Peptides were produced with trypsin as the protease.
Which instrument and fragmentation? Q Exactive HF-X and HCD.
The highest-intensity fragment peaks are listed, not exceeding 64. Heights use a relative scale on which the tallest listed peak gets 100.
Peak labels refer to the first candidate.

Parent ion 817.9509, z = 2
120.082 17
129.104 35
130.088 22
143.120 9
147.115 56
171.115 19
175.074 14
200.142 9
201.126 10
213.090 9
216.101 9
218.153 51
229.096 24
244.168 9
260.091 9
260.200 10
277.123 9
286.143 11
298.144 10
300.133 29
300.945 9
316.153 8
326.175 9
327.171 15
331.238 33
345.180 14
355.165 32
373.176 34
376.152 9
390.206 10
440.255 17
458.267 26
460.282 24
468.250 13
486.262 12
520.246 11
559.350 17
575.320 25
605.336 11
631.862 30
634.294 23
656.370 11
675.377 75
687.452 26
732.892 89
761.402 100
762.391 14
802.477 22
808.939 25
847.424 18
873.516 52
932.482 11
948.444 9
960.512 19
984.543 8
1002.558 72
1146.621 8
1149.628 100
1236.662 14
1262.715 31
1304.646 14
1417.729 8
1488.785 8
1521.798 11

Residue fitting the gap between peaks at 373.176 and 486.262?
A residue mass of 113.084, that of leucine or isoleucine (L/I), matches the observed gap of 113.086.

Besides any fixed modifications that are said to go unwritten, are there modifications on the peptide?
Yes: deamidation on N3.

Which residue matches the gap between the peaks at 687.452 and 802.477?
Between the peaks lies a gap of 115.025, matching aspartate (D), for which the residue mass is 115.027.

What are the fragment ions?
147.12: y1, 218.15: y2, 331.24: y3, 460.28: y4, 559.35: y5, 687.45: y6, 802.48: y7, 873.52: y8, 1002.56: y9, 1149.63: y10, 575.32: y10^2, 1262.72: y11, 631.86: y11^2, 675.38: y12^2, 732.89: y13^2, 1521.80: y14, 761.40: y14^2, 171.12: b2, 286.14: b3, 373.18: b4, 486.26: b5, 948.44: b9, 1304.65: b12, 1417.73: b13, 1488.79: b14, 129.10: y1-H2O, 130.09: y1-NH3, 200.14: y2-H2O, 201.13: y2-NH3, 984.54: y9-H2O, 355.17: b4-H2O, 468.25: b5-H2O, 143.12: a2, 345.18: a4, 458.27: a5, 808.94: precursor-H2O^2, 260.09: internal GN[+0.9840]S, 277.12: internal FE, 298.14: internal N[+0.9840]SL-H2O, 316.15: internal N[+0.9840]SL, 390.21: internal LFE, 120.08: imm(F)

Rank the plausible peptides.
IGN[+0.9840]SLFEADKVELAK
P(correct): 0.99

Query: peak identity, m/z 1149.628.
m/z 1149.628 is due to y10, that is, the last 10 residues (FEADKVELAK), charge 1+.

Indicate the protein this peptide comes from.
Phosphoglycerate kinase (pgk, A0AB35G0F9, Leuconostoc gelidum), residues 244 to 258; number of other genes with the same peptide: 1.

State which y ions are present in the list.
y1, y2, y3, y4, y5, y6, y7, y8, y9, y10, y11, y12, y13 and y14.

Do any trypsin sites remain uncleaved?
Yes; the enzyme missed 1, after K10.